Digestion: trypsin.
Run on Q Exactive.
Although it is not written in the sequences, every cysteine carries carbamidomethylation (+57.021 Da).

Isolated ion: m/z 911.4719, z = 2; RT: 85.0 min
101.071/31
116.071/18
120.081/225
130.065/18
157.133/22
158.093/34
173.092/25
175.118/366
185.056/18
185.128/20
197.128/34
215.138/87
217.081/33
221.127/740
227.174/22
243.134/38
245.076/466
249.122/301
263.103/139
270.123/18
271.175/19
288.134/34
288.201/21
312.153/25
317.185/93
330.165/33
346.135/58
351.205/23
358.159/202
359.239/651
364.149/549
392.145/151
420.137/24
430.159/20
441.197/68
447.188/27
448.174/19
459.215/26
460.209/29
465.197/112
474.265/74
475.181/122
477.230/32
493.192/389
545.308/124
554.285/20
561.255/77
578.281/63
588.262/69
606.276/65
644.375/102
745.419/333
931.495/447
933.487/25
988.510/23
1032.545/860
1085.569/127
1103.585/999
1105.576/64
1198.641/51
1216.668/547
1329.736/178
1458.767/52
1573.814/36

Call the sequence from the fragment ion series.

With m/z 911.4719 and charge 2+, the precursor has a neutral mass of 1820.929 Da.

y ions, from the C-terminus, starting at water plus a proton (19.018):
y1 175.118: +156.100 = R
y2 288.201: +113.083 = L/I
y3 359.239: +71.038 = A
y4 474.265: +115.026 = D
y5 545.308: +71.043 = A
y6 644.375: +99.067 = V
y7 745.419: +101.044 = T
y8 931.495: +186.076 = W
y9 1032.545: +101.050 = T
y10 1103.585: +71.040 = A
y11 1216.668: +113.083 = L/I
y12 1329.736: +113.068 = L/I
y14 1573.814: +244.078 = possibly D + E, or M(+15.99) + P (order not shown)
Difference between MH+ and the last y ion: 248.12 = possibly F + T (order not shown)

b fragments, read from the N-terminus, starting with one proton (1.007):
b2 249.122: +248.115 = possibly F + T (order not shown)
b3 364.149: +115.027 = D
b4 493.192: +129.043 = E
b5 606.276: +113.084 = L/I

What the steps support is [248.115 Da]DELLATWTVADALR; they leave the rest open. L stands for leucine or isoleucine, which have the same mass.

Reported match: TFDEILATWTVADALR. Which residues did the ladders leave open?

Gap 248.115 -> TF (248.116)
Its calculated mass is 1820.931 Da, and the precursor gives 1820.929.

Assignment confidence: almost certain
Fragment ions:
m/z 120.081: imm(F)
m/z 157.133: int LA-28
m/z 158.093: y1-17
m/z 173.092: int AT
m/z 175.118: y1
m/z 185.128: int LA
m/z 215.138: int EI-28
m/z 217.081: int DE-28
m/z 221.127: a2
m/z 227.174: int IL
m/z 243.134: int EI
m/z 245.076: int DE
m/z 249.122: b2
m/z 263.103: int FD
m/z 270.123: int TW-18
m/z 271.175: y2-17
m/z 288.134: int TW
m/z 288.201: y2
m/z 346.135: b3-18
m/z 358.159: int DEI
m/z 359.239: y3
m/z 364.149: b3
m/z 392.145: int FDE
m/z 465.197: a4
m/z 474.265: y4
m/z 475.181: b4-18
m/z 493.192: b4
m/z 545.308: y5
m/z 578.281: a5
m/z 588.262: b5-18
m/z 606.276: b5
m/z 644.375: y6
m/z 745.419: y7
m/z 931.495: y8
m/z 1032.545: y9
m/z 1085.569: y10-18
m/z 1103.585: y10
m/z 1198.641: y11-18
m/z 1216.668: y11
m/z 1329.736: y12
m/z 1573.814: y14